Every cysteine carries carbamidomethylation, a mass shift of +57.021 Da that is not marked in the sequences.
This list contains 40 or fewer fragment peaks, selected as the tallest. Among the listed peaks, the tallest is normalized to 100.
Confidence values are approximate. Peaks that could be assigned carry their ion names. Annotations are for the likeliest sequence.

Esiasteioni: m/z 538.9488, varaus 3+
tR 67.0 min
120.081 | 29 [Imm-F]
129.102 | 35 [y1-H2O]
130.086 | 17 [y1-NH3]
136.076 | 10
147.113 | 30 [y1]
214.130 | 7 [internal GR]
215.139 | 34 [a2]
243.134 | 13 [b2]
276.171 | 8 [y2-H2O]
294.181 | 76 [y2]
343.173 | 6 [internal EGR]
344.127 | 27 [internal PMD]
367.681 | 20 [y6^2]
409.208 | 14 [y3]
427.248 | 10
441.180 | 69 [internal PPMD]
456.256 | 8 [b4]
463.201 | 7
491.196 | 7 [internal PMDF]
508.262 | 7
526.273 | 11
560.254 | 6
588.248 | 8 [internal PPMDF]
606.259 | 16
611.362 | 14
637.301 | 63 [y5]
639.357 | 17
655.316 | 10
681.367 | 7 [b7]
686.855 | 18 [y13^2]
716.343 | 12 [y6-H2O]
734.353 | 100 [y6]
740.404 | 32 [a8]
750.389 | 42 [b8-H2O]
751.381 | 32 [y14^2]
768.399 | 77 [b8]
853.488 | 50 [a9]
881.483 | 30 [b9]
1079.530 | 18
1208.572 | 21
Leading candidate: IEGRPGASLPPMDFK, probability 99%
Molecular formula: C72H115N19O21S | Matched intensity: 86% | Residues whose order the peaks leave open: G3-R4, P5-A7, P11-M12

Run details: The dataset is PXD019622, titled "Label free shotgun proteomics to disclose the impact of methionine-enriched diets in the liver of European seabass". Sample: Dicentrarchus labrax. Digested with trypsin. The mass spectrometer used for acquisition was Q Exactive.